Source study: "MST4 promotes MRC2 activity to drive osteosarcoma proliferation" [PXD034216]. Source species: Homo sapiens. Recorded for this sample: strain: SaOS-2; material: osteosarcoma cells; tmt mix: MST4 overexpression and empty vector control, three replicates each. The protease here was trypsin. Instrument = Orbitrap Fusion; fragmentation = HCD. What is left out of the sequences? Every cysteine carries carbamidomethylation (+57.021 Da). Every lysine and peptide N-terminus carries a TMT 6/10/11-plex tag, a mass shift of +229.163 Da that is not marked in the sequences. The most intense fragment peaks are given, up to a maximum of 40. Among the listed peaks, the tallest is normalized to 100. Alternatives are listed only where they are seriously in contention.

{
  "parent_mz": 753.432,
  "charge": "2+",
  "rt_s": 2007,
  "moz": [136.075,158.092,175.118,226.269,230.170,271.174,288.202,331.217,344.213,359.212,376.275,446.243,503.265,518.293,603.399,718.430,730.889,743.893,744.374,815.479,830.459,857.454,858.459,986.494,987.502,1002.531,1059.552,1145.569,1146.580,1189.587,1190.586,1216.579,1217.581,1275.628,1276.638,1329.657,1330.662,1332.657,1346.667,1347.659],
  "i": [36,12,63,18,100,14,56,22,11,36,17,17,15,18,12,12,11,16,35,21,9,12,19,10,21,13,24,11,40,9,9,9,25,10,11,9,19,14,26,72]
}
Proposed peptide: NLSNEELTK
Posterior probability: 60%
Could also be: TVTQEDVQK - 20%; something unlisted - 20%
The fragments do not clearly separate these candidates.
Precursor neutral mass: 1504.849 Da
Annotation, assuming the first: 230.170 = whole tag, 344.213 = b1, 376.275 = y1